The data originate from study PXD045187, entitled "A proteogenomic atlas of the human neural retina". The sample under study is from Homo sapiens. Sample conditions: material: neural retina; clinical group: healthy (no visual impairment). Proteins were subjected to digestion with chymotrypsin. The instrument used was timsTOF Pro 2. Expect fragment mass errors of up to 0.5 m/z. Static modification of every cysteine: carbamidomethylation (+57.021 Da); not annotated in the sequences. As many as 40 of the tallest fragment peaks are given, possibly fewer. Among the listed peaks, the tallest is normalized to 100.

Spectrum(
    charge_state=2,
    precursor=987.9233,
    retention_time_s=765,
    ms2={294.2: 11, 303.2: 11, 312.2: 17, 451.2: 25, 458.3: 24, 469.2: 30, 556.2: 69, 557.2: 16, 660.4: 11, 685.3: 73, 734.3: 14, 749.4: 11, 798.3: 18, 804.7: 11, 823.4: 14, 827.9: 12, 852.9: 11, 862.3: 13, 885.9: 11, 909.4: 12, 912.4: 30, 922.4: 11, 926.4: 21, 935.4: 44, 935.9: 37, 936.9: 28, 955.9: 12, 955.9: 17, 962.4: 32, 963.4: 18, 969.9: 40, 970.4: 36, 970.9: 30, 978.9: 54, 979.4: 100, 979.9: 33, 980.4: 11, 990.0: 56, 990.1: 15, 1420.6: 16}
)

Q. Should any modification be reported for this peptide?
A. Yes, the peptide bears oxidation on M15.

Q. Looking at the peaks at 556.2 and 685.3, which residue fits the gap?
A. A residue mass of 129.0, that of glutamate (E), matches the observed gap of 129.1.

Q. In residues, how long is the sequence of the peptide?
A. 18 residues in total.

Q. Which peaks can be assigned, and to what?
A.
469.2 y(4)
556.2 y(5) +S
685.3 y(6) +E
798.3 y(7) +L
912.4 y(8) +N
823.4 y(15)++
458.3 b(4)
962.4 b(9)
935.4 b(17)++
451.2 y(4)-H2O
312.2 b(3)-H2O
979.4 p-H2O++
557.2 y(5) 13C
963.4 b(9) 13C

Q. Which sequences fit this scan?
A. ESIQKDSSSTNLESM(+15.99)DTS (confidence 0.99)

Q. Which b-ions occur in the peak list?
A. b4, b9 and b17.

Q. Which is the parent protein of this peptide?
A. Cullin-associated NEDD8-dissociated protein 1 (CAND1, Q86VP6), residues 1213 to 1230.